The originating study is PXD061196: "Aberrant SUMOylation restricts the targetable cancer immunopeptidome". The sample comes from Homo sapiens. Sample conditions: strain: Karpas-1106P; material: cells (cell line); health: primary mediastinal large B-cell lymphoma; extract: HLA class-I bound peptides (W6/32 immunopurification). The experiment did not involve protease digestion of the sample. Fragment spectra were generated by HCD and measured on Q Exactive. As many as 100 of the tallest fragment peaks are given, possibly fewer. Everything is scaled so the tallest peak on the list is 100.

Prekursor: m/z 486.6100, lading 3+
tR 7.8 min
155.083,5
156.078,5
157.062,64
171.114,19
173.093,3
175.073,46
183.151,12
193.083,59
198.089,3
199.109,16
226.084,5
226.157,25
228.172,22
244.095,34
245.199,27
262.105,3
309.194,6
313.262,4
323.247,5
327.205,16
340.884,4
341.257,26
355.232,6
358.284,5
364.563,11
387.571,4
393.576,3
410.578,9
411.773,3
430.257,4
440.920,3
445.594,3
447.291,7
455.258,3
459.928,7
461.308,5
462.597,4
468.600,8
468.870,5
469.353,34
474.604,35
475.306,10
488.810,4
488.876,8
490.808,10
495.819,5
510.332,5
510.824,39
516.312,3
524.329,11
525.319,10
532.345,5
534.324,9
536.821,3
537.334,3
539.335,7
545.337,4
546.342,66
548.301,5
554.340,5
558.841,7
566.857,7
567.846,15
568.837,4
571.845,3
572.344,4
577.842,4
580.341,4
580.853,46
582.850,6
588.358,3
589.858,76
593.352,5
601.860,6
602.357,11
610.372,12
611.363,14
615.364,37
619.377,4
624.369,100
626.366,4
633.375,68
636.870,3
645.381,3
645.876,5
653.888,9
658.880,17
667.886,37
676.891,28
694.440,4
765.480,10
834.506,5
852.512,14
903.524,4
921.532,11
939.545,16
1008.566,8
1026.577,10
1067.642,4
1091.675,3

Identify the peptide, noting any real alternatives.
1. TPKPKRAAVAASSSS | 99%

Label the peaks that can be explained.
171.11 a2; 175.07 y2-H2O; 193.08 y2; 199.11 b2; 226.16 int PK; 262.11 y3-H2O; 309.19 b3-H2O; 327.21 b3; 475.31 b9++; 510.82 b10++; 537.33 b11-H2O++; 546.34 b11++; 580.85 b12-H2O++; 589.86 b12++; 624.37 b13-H2O++; 633.38 b13++; 667.89 b14-H2O++; 676.89 b14++; 1091.68 b11

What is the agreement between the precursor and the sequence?
m/z (calc) = 486.6072; error = +5.7 ppm.

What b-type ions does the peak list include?
b2, b3, b9, b10, b11, b12, b13 and b14.